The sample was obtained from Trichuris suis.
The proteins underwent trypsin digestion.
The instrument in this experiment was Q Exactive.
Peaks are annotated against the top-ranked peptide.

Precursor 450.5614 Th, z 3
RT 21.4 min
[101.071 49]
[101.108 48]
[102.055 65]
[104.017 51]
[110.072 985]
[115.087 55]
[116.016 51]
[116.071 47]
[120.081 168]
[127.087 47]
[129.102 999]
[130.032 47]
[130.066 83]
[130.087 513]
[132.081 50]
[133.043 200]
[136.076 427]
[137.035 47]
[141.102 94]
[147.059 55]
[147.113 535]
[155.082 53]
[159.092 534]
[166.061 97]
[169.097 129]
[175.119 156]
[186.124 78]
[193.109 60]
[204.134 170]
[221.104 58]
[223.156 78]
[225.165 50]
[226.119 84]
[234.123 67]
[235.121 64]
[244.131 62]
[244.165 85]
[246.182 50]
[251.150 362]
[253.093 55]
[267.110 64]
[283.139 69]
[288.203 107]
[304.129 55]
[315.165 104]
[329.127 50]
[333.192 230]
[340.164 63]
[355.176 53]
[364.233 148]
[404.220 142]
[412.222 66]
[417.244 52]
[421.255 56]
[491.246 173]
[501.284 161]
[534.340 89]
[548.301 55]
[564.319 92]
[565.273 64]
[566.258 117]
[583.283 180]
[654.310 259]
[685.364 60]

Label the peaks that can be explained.
147.113 -> y(1) +K | 204.134 -> y(2) +G | 491.246 -> y(5) +SAE | 654.310 -> y(6) +Y | 244.131 -> b(2) +KD | 412.222 -> b(4) +PA | 583.283 -> b(6) +NG | 129.102 -> y(1)-H2O | 130.087 -> y(1)-NH3 | 186.124 -> y(2)-H2O | 315.165 -> y(3)-H2O | 226.119 -> b(2)-H2O | 565.273 -> b(6)-H2O | 566.258 -> b(6)-NH3 | 283.139 -> b(6)-H2O²⁺ | 101.108 -> a(1) | 340.164 -> int. PANG | 102.055 -> imm(E) | 136.076 -> imm(Y)

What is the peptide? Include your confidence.
KDPANGIYSAEGK (0.99)

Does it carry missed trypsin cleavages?
Missed sites: 1, after K1.

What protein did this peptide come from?
Vitellogenin domain-containing protein (M514_02266, A0A085NKW0), residues 1224 to 1236; number of other genes with the same peptide: 1.

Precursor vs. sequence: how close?
Expected m/z 450.5614; deviation +0.1 ppm.